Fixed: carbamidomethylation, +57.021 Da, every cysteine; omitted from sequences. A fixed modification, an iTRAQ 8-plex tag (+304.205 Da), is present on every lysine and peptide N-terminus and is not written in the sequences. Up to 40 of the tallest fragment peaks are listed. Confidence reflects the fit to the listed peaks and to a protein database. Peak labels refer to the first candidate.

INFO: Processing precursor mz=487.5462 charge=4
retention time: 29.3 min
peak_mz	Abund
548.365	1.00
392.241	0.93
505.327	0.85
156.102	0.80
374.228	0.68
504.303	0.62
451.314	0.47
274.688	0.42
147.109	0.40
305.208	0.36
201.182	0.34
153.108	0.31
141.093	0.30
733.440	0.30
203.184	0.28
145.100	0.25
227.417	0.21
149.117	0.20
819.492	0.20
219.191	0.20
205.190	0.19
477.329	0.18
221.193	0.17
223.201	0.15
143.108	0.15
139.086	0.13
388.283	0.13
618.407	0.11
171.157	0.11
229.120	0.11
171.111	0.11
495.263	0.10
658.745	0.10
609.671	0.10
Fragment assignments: {"451.314": "y1", "548.365": "y2", "274.688": "y2^2", "392.241": "b1", "505.327": "b2", "618.407": "b3", "733.440": "b4", "477.329": "a2", "305.208": "tag ion"}
Best hit: SIIDSM[+15.9949]KPK
ID confidence: secure, 99%
Calculated monoisotopic mass: 1946.1639 Da | Explained intensity: 42% | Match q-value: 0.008

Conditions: The specimen is from Capra hircus. Conditions of this sample: strain: Anhui white goat; material: ovary; itraq mix: prepubertal and pubertal ovaries. Proteins were digested with trypsin. Acquired on Q Exactive HF.